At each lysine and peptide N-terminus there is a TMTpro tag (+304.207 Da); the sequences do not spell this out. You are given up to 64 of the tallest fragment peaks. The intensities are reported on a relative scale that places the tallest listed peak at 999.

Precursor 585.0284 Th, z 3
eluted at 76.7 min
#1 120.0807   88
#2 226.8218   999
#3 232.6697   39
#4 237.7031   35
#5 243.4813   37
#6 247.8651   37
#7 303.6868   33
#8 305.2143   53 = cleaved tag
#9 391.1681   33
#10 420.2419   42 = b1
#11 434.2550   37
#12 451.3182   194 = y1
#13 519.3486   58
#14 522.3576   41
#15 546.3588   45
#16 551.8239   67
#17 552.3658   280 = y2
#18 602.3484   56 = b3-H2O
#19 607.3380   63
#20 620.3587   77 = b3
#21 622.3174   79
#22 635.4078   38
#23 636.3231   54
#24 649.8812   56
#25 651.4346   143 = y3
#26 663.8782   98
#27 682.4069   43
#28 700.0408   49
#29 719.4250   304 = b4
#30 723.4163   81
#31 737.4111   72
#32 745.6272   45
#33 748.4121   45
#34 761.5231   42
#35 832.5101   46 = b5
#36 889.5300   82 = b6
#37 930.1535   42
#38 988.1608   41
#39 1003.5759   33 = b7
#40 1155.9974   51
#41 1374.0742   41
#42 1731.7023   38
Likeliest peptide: DLSVIGNVVTK, very high, 99%
PTMs: only the fixed ones
Formula: C66[13C]14H139N15[15N]4O23
Precursor error: -0.5 ppm
Cleavages seen: 9 of 10
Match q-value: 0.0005
From protein: Organic solvent tolerance-like N-terminal domain-containing protein (Bd0840, Q6MPL1)
Residues: 135-145
Protein's organism: Bdellovibrio bacteriovorus

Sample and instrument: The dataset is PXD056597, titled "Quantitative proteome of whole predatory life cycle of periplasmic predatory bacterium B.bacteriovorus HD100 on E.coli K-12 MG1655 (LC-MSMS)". organism=Bdellovibrio bacteriovorus HD100. Sample details: strain: HD100 and K-12 MG1655; material: cell pellet; genotype: wild type; medium: Ca/HEPES buffer. Proteins were subjected to digestion with trypsin. The instrument used was Orbitrap Fusion Lumos.